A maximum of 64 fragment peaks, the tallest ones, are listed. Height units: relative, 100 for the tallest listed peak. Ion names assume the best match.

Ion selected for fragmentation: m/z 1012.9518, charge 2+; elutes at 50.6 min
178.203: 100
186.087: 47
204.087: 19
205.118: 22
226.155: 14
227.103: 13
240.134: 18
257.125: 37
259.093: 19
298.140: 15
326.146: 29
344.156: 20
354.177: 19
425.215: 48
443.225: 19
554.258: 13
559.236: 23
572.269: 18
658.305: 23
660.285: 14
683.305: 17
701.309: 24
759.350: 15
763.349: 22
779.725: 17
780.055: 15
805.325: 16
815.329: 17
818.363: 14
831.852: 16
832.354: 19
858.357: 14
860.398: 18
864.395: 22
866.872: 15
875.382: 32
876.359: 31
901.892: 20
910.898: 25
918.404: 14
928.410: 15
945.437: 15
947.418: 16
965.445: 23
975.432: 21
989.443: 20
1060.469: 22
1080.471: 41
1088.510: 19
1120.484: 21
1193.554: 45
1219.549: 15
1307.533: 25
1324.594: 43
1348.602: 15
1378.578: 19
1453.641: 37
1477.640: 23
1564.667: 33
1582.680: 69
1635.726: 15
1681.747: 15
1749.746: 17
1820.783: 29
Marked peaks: 186.087: b2, 205.118: y2, 257.125: b3, 259.093: internal EE, 326.146: b4-H2O, 344.156: b4, 425.215: b5-H2O, 443.225: b5, 554.258: b6-H2O, 572.269: b6, 683.305: b7-H2O, 701.309: b7, 763.349: y7, 815.329: b8-NH3, 832.354: b8, 864.395: y8, 866.872: b16-NH3 2+, 875.382: b16 2+, 901.892: b17-H2O 2+, 910.898: b17 2+, 928.410: b9-NH3, 945.437: b9, 965.445: y9, 1060.469: b10, 1080.471: y10, 1193.554: y11, 1324.594: y12, 1453.641: y13, 1564.667: y14-H2O, 1582.680: y14, 1681.747: y15, 1749.746: b16, 1820.783: b17
Proposed peptide: ANASVEEMLDTTKEDDAVS, 99%
Modifications: none
Explained intensity: 58%
Cleavages seen: 13 of 18
From protein: Rubredoxin-like domain-containing protein (LOC112279162, A9RGA3)
Location: 145-163

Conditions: The sample originates from Physcomitrium patens. Sample conditions: material: gametophore; extract: endogenous peptides. Enzyme: none (no digestion step). Data were collected with HCD fragmentation on Q Exactive HF.